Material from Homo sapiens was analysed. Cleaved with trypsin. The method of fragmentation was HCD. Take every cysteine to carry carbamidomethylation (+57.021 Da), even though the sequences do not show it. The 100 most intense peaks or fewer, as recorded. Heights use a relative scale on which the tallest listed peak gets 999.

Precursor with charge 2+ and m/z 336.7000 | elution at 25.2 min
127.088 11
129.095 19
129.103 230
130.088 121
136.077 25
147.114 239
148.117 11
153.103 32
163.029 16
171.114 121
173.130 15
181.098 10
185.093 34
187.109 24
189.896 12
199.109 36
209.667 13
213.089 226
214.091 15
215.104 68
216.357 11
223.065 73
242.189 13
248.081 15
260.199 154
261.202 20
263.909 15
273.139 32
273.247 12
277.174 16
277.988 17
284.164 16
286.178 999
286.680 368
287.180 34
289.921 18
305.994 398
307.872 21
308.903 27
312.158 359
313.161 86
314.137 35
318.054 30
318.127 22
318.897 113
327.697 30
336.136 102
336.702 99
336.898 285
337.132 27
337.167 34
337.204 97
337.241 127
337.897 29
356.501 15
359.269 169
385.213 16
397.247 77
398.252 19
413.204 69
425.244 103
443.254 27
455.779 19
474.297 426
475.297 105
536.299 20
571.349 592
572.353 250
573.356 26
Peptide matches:
1) TPDVLK (90%)
Calculated monoisotopic mass: 671.3854 Da; Error: +0.1 ppm; Matched intensity: 74%; Observed mass: 671.385 Da; Order not fixed by the main ion series: none
Fragment assignments:
y1+	147.114
y2+	260.199
y3+	359.269
y4+	474.297
y5+	571.349
y5++	286.178
b2+	199.109
b3+	314.137
b4+	413.204
y1-H2O+	129.103
y1-NH3+	130.088
y2-H2O+	242.189
y5-H2O++	277.174
b2-H2O+	181.098
a2+	171.114
a4+	385.213
p-H2O++	327.697
p++	336.702
int PD-CO	185.093
int DV-CO	187.109
int PD	213.089
int DV	215.104
int PDV	312.158
int PDVL	425.244
y1+ isotope	148.117
int PD isotope	214.091
y2+ isotope	261.202
y5++ isotope	286.680
y5++ 2nd isotope	287.180
int PDV isotope	313.161
y4+ isotope	475.297
y5+ isotope	572.353
y5+ 2nd isotope	573.356